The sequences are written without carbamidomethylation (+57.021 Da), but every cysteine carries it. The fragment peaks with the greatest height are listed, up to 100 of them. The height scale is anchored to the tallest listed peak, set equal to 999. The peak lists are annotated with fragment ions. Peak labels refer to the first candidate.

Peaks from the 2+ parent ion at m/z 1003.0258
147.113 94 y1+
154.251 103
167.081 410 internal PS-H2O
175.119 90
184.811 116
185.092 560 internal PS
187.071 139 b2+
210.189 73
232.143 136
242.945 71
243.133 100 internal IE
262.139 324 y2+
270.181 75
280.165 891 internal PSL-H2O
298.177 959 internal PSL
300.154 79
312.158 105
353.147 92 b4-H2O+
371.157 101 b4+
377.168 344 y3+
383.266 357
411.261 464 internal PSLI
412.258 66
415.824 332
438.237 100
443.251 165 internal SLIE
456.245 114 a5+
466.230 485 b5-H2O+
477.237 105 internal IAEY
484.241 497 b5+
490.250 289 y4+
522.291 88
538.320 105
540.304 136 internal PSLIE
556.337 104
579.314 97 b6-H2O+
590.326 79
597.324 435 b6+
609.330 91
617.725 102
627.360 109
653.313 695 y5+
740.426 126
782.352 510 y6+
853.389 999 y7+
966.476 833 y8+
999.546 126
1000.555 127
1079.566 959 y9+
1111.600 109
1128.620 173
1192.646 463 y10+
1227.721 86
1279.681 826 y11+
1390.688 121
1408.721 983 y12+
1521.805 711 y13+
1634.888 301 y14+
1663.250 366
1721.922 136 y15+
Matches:
#1 GEPSLIESLIIAEYLDDK 99%
Modified residues: none
Elemental formula: C90H145N19O32
Theoretical neutral mass: 2004.0303 Da
Precursor mass error: +3.4 ppm
Share of listed intensity explained: 80%
Protein match: Glutathione S transferase O3 (GstO3, Q9VSL2)
Precursor neutral mass: 2004.037 Da

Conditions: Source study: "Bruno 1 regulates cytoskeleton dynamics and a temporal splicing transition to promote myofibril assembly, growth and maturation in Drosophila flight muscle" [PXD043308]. This one is from Drosophila melanogaster. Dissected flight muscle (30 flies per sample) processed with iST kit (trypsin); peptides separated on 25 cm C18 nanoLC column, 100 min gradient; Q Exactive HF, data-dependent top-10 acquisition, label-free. Experimental condition: material: flight muscle. The digesting enzyme was trypsin. MS2 spectra: HCD, acquired on Q Exactive HF.